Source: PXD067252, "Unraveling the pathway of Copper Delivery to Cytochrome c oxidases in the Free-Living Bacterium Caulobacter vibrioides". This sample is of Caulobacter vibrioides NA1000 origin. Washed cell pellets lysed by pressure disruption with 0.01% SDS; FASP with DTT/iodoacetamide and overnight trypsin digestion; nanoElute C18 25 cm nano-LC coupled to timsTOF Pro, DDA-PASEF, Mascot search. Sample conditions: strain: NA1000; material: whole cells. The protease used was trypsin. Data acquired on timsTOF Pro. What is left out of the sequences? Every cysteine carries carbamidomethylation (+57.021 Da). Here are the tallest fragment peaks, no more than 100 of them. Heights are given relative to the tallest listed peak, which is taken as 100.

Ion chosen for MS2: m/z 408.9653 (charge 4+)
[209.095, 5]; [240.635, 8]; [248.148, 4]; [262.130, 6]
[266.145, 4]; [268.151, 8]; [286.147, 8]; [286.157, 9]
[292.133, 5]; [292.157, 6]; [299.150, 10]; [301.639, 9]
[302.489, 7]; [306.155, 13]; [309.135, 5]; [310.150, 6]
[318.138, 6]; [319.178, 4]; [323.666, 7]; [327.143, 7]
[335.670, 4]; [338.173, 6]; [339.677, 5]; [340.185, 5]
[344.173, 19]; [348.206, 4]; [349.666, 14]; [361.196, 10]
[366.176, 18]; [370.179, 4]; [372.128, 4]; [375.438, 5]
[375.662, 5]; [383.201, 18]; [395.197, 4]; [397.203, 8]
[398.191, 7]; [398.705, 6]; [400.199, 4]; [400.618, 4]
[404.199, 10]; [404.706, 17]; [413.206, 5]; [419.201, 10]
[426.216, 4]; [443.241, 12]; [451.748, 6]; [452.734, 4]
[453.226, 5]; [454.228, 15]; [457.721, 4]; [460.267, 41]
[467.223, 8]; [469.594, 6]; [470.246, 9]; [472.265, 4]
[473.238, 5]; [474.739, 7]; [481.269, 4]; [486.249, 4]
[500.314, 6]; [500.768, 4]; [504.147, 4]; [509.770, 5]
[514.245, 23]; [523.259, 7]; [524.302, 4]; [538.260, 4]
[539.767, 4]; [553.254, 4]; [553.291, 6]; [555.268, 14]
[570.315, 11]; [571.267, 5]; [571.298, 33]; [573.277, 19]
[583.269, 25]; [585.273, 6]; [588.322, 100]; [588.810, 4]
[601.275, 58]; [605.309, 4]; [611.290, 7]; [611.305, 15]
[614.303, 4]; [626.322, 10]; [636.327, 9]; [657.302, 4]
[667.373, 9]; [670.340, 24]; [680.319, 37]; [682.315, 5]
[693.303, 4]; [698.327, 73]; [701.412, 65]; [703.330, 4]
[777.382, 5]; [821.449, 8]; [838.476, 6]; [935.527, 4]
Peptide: PERPMSPHLQVWR
How sure: 99%
Chemical formula: C73H113N23O18S
Calculated monoisotopic mass: 1631.8355 Da
Precursor mass error: -2.1 ppm
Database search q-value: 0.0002
Precursor neutral mass: 1631.832 Da
Order not shown by the fragments: P1-E2, W12-R13
Peak identities: 209.095 [b2-H2O]; 240.635 [b4++]; 286.157 [y4-NH3++]; 306.155 [b5++]; 344.173 [y2-NH3]; 349.666 [b6++]; 361.196 [y2]; 366.176 [b3-NH3]; 383.201 [b3]; 398.191 [b7++]; 404.706 [p-NH3++++]; 443.241 [y3-NH3]; 457.721 [b8-H2O++]; 460.267 [y3]; 469.594 [y11+++]; 514.245 [int(ERPM)]; 523.259 [b9++]; 570.315 [y4-H2O]; 571.298 [y4-NH3]; 588.322 [y4]; 611.290 [b5]; 680.319 [b6-H2O]; 698.327 [b6]; 701.412 [y5]; 777.382 [b7-H2O]; 821.449 [y6-NH3]; 838.476 [y6]; 935.527 [y7]